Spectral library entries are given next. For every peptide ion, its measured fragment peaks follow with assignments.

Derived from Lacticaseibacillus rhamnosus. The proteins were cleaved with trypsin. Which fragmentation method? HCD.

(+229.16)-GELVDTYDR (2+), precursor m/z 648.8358
- [110.071, 9]
- [112.087, 8] = immonium R-NH3
- [116.070, 4]
- [122.833, 5]
- [136.076, 27] = immonium Y
- [151.637, 4]
- [158.092, 7] = y1-NH3
- [175.119, 100] = y1
- [176.159, 6]
- [188.159, 5]
- [191.913, 6]
- [191.924, 5]
- [191.934, 4]
- [228.891, 7]
- [230.170, 43] = cleaved tag
- [237.123, 5]
- [248.180, 9]
- [250.654, 5]
- [250.673, 5]
- [250.688, 4]
- [273.119, 13] = y2-NH3
- [279.097, 4] = int YD
- [287.191, 8] = b1
- [290.145, 5] = y2
- [343.209, 5]
- [343.253, 4]
- [388.238, 9] = a2
- [402.255, 5]
- [416.234, 26] = b2
- [436.183, 5] = y3-NH3
- [453.211, 4] = y3
- [487.392, 7]
- [491.312, 9]
- [501.321, 5] = a3
- [529.319, 26] = b3
- [554.257, 88] = y4
- [600.390, 5] = a4
- [626.823, 6]
- [627.321, 7]
- [628.389, 17] = b4
- [639.830, 12] = parent-H2O++
- [652.256, 5] = y5-NH3
- [667.367, 6]
- [669.283, 8] = y5
- [671.430, 5]
- [743.335, 4]
- [743.415, 88] = b5
- [761.569, 6]
- [767.640, 12]
- [767.732, 4]
- [768.346, 4] = y6
- [771.455, 4]
- [826.448, 6] = b6-H2O
- [844.461, 20] = b6
- [881.431, 10] = y7
- [954.440, 5]
- [979.513, 4]
- [1007.528, 5] = b7
- [1067.496, 12]
- [1121.523, 11]
- [1122.550, 36] = b8
- [1138.527, 30]
- [1139.537, 92]
- [1325.423, 7]
Conf.: 0.99

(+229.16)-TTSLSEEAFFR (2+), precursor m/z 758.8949
- [120.081, 28] = immonium F
- [122.807, 8]
- [122.831, 16]
- [122.836, 17]
- [122.841, 9]
- [131.233, 4]
- [132.139, 5]
- [134.051, 4]
- [134.059, 4]
- [144.713, 7]
- [150.314, 8]
- [150.482, 9]
- [151.646, 18]
- [175.119, 26] = y1
- [190.376, 12]
- [190.392, 9]
- [190.405, 13]
- [191.919, 18]
- [191.931, 32]
- [228.889, 35]
- [230.170, 34] = cleaved tag
- [248.672, 12]
- [248.688, 11]
- [250.673, 15]
- [287.191, 9]
- [303.223, 16] = a1
- [305.160, 13] = y2-NH3
- [331.217, 12] = b1
- [331.391, 11]
- [337.791, 8]
- [340.268, 7]
- [341.201, 10]
- [341.969, 9]
- [487.392, 25]
- [491.302, 18] = a3
- [491.352, 30]
- [528.085, 9]
- [529.289, 10]
- [540.292, 21] = y4
- [669.334, 15] = y5
- [736.884, 14]
- [749.891, 26] = parent-H2O++
- [750.865, 9]
- [761.525, 17]
- [761.598, 15]
- [767.664, 28]
- [767.758, 18]
- [848.457, 13] = b6
- [885.408, 13] = y7
- [977.497, 23] = b7
- [1048.534, 32] = b8
- [1085.532, 12] = y9
- [1186.571, 26] = y10
- [1287.621, 12]
- [1325.497, 16]
- [1353.860, 18]
- [1358.656, 33]
- [1359.658, 100]
- [1411.388, 11]
- [1427.897, 10]
Conf.: 0.99